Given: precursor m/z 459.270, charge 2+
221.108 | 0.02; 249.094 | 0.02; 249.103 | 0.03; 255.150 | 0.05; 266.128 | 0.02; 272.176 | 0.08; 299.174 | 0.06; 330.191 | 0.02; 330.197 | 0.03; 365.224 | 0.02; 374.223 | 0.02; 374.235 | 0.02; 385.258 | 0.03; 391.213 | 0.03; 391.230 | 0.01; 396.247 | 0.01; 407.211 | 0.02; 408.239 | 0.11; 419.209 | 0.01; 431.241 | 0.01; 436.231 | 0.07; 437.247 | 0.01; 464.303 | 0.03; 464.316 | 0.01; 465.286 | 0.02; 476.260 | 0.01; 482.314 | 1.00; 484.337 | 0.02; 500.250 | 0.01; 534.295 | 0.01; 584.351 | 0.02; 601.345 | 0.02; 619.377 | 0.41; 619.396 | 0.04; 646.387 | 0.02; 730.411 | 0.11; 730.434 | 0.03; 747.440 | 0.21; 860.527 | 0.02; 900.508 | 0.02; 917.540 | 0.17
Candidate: GIQHPIPR
ID confidence: near certain, 99%
Lower-ranked matches: none in contention
Explained intensity: 85%
Bonds covered: 6 of 7
Observed mass: 916.525 Da
Residues whose order the peaks leave open: P7-R8
Ions assigned:
ion	m/z
y2-NH3	255.150
internal QH	266.128
y2	272.176
b3	299.174
y6++	374.223
y3	385.258
a4	408.239
b4-NH3	419.209
b4	436.231
y4-H2O	464.303
y4-NH3	465.286
y4	482.314
y5	619.377
b6	646.387
y6-NH3	730.411
y6	747.440
y7	860.527
prec	917.540

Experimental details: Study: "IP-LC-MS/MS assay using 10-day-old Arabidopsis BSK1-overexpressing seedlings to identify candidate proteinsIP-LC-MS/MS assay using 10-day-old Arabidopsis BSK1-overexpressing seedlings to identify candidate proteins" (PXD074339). The sample was prepared from Arabidopsis thaliana. Proteins were digested with trypsin. Instrument = timsTOF Pro; fragmentation = CID.